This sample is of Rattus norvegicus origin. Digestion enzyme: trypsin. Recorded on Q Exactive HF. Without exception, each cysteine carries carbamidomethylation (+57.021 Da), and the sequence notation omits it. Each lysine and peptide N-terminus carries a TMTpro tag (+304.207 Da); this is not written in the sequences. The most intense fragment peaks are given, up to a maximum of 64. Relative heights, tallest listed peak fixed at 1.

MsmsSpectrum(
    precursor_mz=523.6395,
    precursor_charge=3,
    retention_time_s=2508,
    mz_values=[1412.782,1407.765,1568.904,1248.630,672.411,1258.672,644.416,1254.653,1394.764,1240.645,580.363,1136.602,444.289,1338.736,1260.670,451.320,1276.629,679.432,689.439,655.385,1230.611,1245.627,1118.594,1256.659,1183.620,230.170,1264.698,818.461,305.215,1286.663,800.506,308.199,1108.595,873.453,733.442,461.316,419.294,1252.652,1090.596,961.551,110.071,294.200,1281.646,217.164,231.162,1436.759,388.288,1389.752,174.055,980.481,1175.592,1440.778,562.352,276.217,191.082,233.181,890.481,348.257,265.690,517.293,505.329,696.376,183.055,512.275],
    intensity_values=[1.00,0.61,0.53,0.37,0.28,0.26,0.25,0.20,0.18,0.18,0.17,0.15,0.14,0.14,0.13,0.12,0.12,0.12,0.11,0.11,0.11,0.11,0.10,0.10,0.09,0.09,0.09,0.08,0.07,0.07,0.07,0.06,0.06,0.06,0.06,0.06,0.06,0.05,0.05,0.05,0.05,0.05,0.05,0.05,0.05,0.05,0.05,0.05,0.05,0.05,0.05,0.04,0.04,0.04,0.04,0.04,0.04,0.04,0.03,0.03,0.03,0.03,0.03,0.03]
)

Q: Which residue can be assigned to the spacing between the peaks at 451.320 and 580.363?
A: The difference is 129.043, which corresponds to glutamate (E), residue mass 129.043.

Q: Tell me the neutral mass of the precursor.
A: The value is 1567.897 Da, the product of (m/z − 1.00728) and 3.

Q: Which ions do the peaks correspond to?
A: y1 at 451.320, y2 at 580.363, y3 at 679.432, y7 at 1108.595, b1 at 461.316, b1(2+) at 231.162, b3(2+) at 308.199, b4 at 672.411, b5 at 890.481, b7 at 1118.594, y2-18 at 562.352, y7-18 at 1090.596, b4-17 at 655.385, b5-17 at 873.453, a4 at 644.416, p at 1568.904, tag ion at 305.215

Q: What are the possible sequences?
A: RPGGW[Dioxidation]VEK [fairly confident]

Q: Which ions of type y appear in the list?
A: y1, y2, y3 and y7.

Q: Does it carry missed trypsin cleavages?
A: Missed cleavages: none.

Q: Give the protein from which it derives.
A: Sodium/potassium-transporting ATPase subunit alpha-1 (Atp1a1, P06685), residues 1012 to 1019.

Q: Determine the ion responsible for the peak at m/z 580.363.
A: m/z 580.363 is assigned as y2, that is, the last 2 residues (EK), charge 1+.